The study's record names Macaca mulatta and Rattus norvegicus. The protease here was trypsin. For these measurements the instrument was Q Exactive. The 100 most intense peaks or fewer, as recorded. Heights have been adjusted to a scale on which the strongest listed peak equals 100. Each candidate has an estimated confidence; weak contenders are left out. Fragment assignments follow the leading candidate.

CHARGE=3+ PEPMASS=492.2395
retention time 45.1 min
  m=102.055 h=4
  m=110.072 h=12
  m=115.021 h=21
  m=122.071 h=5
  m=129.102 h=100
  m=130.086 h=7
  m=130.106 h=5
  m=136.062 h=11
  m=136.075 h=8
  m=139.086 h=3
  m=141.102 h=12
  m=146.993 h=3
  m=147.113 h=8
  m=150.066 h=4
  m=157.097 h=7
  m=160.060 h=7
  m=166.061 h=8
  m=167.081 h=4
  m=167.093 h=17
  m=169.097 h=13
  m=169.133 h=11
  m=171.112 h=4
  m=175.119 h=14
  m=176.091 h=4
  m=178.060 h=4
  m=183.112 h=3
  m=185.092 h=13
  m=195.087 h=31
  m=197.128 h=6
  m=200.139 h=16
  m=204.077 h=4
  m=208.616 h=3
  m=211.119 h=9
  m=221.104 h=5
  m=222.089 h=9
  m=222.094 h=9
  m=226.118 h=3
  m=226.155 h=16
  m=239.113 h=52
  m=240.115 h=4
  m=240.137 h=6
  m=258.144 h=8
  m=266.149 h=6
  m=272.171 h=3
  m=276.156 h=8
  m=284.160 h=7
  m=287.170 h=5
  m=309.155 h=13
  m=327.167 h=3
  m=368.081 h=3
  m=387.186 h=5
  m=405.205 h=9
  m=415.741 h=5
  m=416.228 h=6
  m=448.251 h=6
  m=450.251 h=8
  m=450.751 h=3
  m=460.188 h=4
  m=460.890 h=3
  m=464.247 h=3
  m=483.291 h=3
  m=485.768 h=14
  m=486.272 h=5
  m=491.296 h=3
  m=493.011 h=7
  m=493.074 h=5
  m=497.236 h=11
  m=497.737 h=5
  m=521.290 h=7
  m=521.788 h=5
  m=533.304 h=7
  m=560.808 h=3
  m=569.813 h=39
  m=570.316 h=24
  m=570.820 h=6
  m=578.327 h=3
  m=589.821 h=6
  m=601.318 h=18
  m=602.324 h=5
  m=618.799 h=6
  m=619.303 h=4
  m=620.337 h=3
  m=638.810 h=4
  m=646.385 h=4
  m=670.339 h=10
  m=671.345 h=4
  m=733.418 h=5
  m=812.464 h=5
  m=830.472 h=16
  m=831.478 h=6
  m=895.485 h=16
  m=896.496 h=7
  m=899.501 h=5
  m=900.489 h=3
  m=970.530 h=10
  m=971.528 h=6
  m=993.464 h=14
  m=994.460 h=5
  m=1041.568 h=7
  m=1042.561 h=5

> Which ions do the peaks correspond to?
175.119 is y1 +R; 405.205 is y3 +TE; 533.304 is y4 +K; 646.385 is y5 +L; 733.418 is y6 +S; 830.472 is y7 +P; 415.741 is y7^2+; 618.799 is y11^2+; 239.113 is b2 +TH; 812.464 is y7-H2O; 899.501 is y8-H3PO4; 450.251 is y8-H3PO4^2+; 970.530 is y9-H3PO4; 485.768 is y9-H3PO4^2+; 1041.568 is y10-H3PO4; 521.290 is y10-H3PO4^2+; 569.813 is y11-H3PO4^2+; 221.104 is b2-H2O; 211.119 is a2; 102.055 is E immonium; 110.072 is H immonium; 240.115 is b2 M+1; 450.751 is y8-H3PO4^2+ M+1; 486.272 is y9-H3PO4^2+ M+1; 521.788 is y10-H3PO4^2+ M+1; 570.316 is y11-H3PO4^2+ M+1; 570.820 is y11-H3PO4^2+ M+2; 619.303 is y11^2+ M+1; 831.478 is y7 M+1; 971.528 is y9-H3PO4 M+1

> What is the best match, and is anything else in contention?
1) THPAAS(ph)PSLKTER: 0.99

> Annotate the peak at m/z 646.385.
The m/z 646.385 peak is y5, meaning the last 5 residues (LKTER), charge 1+.

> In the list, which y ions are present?
y1, y3, y4, y5, y6, y7 and y11.

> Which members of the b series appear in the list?
b2.